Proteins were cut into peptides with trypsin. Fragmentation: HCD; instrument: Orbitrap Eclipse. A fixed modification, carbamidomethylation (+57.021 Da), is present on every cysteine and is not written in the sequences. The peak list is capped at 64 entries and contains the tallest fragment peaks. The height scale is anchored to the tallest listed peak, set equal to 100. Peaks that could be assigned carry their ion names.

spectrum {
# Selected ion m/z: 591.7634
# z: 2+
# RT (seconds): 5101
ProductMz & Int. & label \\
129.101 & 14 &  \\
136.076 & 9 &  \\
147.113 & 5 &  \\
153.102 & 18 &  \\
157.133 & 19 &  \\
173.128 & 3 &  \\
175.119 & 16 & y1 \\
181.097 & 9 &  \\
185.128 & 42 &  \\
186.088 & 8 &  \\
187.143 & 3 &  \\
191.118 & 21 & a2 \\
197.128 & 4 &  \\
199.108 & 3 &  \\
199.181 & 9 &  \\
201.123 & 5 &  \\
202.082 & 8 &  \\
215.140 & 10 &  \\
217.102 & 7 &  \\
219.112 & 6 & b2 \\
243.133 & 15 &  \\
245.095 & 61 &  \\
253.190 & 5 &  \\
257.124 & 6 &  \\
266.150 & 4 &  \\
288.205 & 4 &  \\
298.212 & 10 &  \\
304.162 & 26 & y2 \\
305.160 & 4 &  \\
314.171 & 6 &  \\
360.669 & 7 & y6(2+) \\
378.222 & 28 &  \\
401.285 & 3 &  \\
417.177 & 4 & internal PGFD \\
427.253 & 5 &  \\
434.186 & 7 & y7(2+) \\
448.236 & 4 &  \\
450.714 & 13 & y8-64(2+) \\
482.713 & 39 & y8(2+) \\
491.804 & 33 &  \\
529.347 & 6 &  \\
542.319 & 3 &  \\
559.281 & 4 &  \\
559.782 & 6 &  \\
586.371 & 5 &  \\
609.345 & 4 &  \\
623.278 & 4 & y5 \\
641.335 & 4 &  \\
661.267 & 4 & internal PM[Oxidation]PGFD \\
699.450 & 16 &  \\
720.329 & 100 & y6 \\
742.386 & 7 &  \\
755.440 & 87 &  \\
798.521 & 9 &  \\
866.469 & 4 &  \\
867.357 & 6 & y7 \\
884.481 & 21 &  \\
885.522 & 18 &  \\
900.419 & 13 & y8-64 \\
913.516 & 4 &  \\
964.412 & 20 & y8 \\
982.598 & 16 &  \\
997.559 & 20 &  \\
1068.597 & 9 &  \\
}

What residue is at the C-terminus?
R (arginine).

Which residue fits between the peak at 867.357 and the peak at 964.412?
The interval measures 97.055 and matches proline (P), residue mass 97.053.

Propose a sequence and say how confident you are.
AFPM[Oxidation]PGFDER (99%)
Probable second peptide in the scan: IALEPEQILR, charge 2, m/z 591.35; its peaks: 185.128 [b2], 288.205 [y2], 298.212 [b3], 401.285 [y3], 427.253 [b4], 529.347 [y4], 755.440 [y6], 884.481 [y7], 997.559 [y8], 1068.597 [y9]